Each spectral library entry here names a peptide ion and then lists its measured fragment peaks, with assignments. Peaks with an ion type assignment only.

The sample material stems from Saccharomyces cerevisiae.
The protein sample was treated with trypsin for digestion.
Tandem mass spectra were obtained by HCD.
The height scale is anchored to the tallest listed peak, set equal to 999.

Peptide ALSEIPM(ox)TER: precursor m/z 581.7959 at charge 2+
-----
112.087	64 imm R-NH3
157.134	574 a2
158.093	94 y1-NH3
175.120	999 y1
185.129	293 b2
217.083	220 internal-SE
254.150	103 b3-H2O
272.161	74 b3
287.137	333 y2-NH3
304.163	95 y2
325.154	153 y5²⁺
330.169	108 internal-LSE
383.193	123 b4-H2O
401.204	65 b4
585.302	523 y5-CH4SO
649.301	632 y5
698.385	84 y6-CH4SO
762.382	112 y6
914.461	312 y8-CH4SO
978.465	273 y8
-----
Certainty: almost certain

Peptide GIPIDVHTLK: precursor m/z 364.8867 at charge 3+
-----
110.072	202 imm H
129.103	288 y1-H2O
130.087	206 y1-NH3
143.118	999 a2
147.113	357 y1
171.113	132 b2
260.198	85 y2
308.184	74 y8³⁺
326.173	81 internal-PID
338.184	93 internal-VHT
597.376	73 y5
712.401	210 y6
825.485	116 y7
-----
Certainty: almost certain

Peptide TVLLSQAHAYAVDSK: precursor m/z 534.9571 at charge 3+
-----
101.071	161 imm Q
110.072	111 imm H
129.102	281 y1-H2O
130.086	72 y1-NH3
136.076	99 imm Y
147.113	129 y1
173.129	999 a2
199.181	157 internal-LL-CO
201.124	251 b2
227.177	49 internal-LL
234.146	259 y2
349.174	68 y3
588.788	158 y11²⁺
645.330	92 y12²⁺
682.338	59 y6
701.874	80 y13²⁺
753.381	96 y7
890.437	88 y8
961.472	59 y9
1176.583	57 y11
-----
Certainty: almost certain